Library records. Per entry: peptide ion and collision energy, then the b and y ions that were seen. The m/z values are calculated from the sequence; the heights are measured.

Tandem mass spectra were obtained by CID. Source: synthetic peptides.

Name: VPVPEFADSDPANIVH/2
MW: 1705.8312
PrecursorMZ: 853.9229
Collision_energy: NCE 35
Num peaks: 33
255.145 3 y2
296.197 5 b3
368.229 5 y3
393.250 1 b4
482.272 2 y4
484.228 1 y9²⁺
519.746 1 y10²⁺
522.292 3 b5
553.309 1 y5
593.280 1 y11²⁺
650.362 81 y6
657.802 1 y12²⁺
669.361 4 b6
706.328 100 y13²⁺
740.398 6 b7
755.862 17 y14²⁺
765.389 5 y7
804.389 8 y15²⁺
855.425 1 b8
942.457 2 b9
967.448 13 y9
1038.485 14 y10
1057.484 77 b10
1154.536 1 b11
1185.553 16 y11
1225.573 4 b12
1314.596 2 y12
1339.616 8 b13
1411.649 52 y13
1452.701 11 b14
1510.717 4 y14
1551.769 19 b15
1607.770 1 y15

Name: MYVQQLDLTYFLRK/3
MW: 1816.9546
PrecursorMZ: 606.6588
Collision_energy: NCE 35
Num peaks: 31
282.187 1 y4²⁺
295.111 11 b2
303.214 1 y2
363.719 1 y5²⁺
394.180 4 b3
414.242 1 y6²⁺
416.298 1 y3
470.784 2 y7²⁺
522.238 1 b4
528.298 2 y8²⁺
563.366 4 y4
584.840 3 y9²⁺
648.869 10 y10²⁺
650.297 2 b5
712.898 30 y11²⁺
726.430 1 y5
762.433 100 y12²⁺
763.381 27 b6
827.477 1 y6
836.432 1 b13²⁺
843.964 35 y13²⁺
878.408 1 b7
940.561 1 y7
991.492 1 b8
1055.588 1 y8
1092.539 1 b9
1168.672 1 y9
1255.603 1 b10
1296.731 1 y10
1402.671 1 b11
1515.755 1 b12

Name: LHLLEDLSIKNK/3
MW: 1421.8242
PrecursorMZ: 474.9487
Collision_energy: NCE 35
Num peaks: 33
147.113 1 y1
182.621 1 b3²⁺
195.129 1 y3²⁺
239.163 1 b4²⁺
251.150 47 b2
261.156 7 y2
295.187 8 y5²⁺
303.684 1 b5²⁺
351.729 74 y6²⁺
361.198 2 b6²⁺
364.234 15 b3
389.251 7 y3
409.243 11 y7²⁺
417.740 3 b7²⁺
461.256 3 b8²⁺
477.318 1 b4
502.335 11 y4
530.306 20 y9²⁺
581.845 100 b10²⁺
586.848 96 y10²⁺
589.367 24 y5
606.361 5 b5
638.867 6 b11²⁺
655.377 15 y11²⁺
702.451 3 y6
721.388 40 b6
817.478 3 y7
834.472 5 b7
921.504 2 b8
946.520 4 y8
1034.588 1 b9
1059.604 1 y9
1162.683 1 b10

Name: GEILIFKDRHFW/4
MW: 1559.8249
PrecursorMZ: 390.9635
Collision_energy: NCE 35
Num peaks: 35
187.071 7 b2
205.097 8 y1
245.116 1 y3²⁺
254.122 1 y5³⁺
296.821 1 y6³⁺
300.155 7 b3
323.166 5 y4²⁺
345.843 3 y7³⁺
352.166 9 y2
358.210 1 b9³⁺
380.680 1 y5²⁺
383.538 1 y8³⁺
401.247 1 b7²⁺
403.896 9 b10³⁺
413.239 5 b4
421.233 18 y9³⁺
444.727 5 y6²⁺
452.919 11 b11³⁺
458.928 100 y10³⁺
489.224 1 y3
501.942 1 y11³⁺
518.262 22 y7²⁺
526.324 1 b5
536.811 1 b9²⁺
574.804 33 y8²⁺
605.341 4 b10²⁺
631.346 56 y9²⁺
645.326 1 y4
678.875 1 b11²⁺
687.888 1 y10²⁺
760.353 1 y5
801.487 1 b7
888.448 1 y6
916.514 1 b8
1035.516 1 y7

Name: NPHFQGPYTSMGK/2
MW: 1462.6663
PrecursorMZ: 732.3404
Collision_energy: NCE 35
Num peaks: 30
204.134 1 y2
212.103 1 b2
335.175 1 y3
341.159 1 b6²⁺
349.162 1 b3
392.189 1 y7²⁺
422.207 1 y4
471.217 1 b8²⁺
496.230 1 b4
523.254 1 y5
558.263 1 y10²⁺
565.257 1 b10²⁺
624.289 1 b5
626.793 100 y11²⁺
630.777 1 b11²⁺
659.288 1 b12²⁺
675.319 3 y12²⁺
681.310 1 b6
686.318 1 y6
778.363 1 b7
783.371 1 y7
840.392 3 y8
941.426 1 b8
968.451 3 y9
1042.474 1 b9
1115.519 4 y10
1129.506 1 b10
1252.578 1 y11
1260.547 1 b11
1317.568 1 b12

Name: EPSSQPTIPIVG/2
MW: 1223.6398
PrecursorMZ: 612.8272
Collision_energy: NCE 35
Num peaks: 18
175.108 2 y2
227.103 1 b2
288.192 1 y3
314.135 1 b3
385.245 61 y4
401.167 1 b4
498.329 3 y5
529.225 12 b5
599.376 1 y6
626.278 1 b6
696.429 15 y7
727.326 2 b7
824.488 2 y8
840.410 100 b8
911.520 1 y9
937.463 1 b9
998.552 1 y10
1050.547 29 b10

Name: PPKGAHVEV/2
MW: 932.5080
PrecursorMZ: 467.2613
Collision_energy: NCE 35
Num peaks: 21
190.618 1 b4²⁺
195.113 1 b2
226.137 1 b5²⁺
242.132 1 y4²⁺
247.129 4 y2
294.666 1 b6²⁺
323.208 2 b3
344.200 13 b7²⁺
346.197 3 y3
370.208 3 y7²⁺
408.722 100 b8²⁺
418.735 14 y8²⁺
451.266 2 b5
483.256 1 y4
554.293 1 y5
588.325 12 b6
611.315 2 y6
687.394 25 b7
739.410 3 y7
816.436 2 b8
836.462 7 y8